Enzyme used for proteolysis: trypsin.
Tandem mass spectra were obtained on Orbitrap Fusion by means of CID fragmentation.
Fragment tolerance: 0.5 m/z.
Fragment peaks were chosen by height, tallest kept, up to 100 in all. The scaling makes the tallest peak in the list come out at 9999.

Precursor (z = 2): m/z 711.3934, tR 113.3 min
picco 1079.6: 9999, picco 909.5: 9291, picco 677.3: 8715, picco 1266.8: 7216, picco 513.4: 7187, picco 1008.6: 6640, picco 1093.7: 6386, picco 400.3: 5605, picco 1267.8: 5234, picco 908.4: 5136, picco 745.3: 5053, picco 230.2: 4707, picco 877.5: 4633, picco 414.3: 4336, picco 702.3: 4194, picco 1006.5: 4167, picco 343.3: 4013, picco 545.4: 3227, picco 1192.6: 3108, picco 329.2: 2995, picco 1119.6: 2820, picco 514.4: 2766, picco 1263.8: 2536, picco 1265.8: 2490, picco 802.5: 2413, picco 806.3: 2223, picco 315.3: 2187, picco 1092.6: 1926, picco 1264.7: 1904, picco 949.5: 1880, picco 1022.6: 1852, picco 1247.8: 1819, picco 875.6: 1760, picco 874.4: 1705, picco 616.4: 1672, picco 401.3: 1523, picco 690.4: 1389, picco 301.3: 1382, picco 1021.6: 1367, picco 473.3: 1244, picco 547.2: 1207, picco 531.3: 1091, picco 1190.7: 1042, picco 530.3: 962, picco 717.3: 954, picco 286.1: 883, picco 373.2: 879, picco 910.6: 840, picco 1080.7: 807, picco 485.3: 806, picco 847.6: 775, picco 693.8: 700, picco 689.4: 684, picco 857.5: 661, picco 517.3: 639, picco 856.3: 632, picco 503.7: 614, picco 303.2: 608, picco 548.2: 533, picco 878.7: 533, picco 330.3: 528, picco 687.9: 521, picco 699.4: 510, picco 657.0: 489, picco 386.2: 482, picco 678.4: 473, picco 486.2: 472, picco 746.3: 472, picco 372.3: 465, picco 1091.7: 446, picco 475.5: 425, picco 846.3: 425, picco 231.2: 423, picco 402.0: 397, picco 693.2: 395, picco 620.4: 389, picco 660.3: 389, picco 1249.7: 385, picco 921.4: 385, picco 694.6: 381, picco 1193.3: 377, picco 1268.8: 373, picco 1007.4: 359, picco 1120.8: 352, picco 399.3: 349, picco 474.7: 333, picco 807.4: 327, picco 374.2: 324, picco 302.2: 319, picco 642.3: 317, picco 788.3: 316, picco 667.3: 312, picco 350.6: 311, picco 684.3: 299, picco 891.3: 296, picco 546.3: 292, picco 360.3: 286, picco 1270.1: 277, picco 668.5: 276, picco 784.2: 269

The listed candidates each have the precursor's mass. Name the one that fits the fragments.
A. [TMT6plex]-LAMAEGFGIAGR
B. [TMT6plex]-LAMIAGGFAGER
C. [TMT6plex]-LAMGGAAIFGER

Option A. Ion matches (b and y): 19 for A, 8 for B and 7 for C.

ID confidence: firm
Peak assignments: y3-NH3 = 286.1 | y3 = 303.2 | a1 = 315.3 | b1 = 343.3 | a2 = 386.2 | y4-NH3 = 399.3 | b2 = 414.3 | y5 = 473.3 | a3 = 517.3 | y11-H2O^2 = 531.3 | b3 = 545.4 | b3 iso1 = 546.3 | b4 = 616.4 | y6 = 620.4 | y7-NH3 = 660.3 | y7 = 677.3 | y7 iso1 = 678.4 | parent-H2O^2 = 702.3 | b5 = 745.3 | b5 iso1 = 746.3 | b6 = 802.5 | y8 = 806.3 | y8 iso1 = 807.4 | y9 = 877.5 | b7 = 949.5 | b8 = 1006.5 | b8 iso1 = 1007.4 | y10 = 1008.6 | y11 = 1079.6 | y11 iso1 = 1080.7 | a9 = 1091.7 | b9 = 1119.6 | b9 iso1 = 1120.8 | b10 = 1190.7 | b11 = 1247.8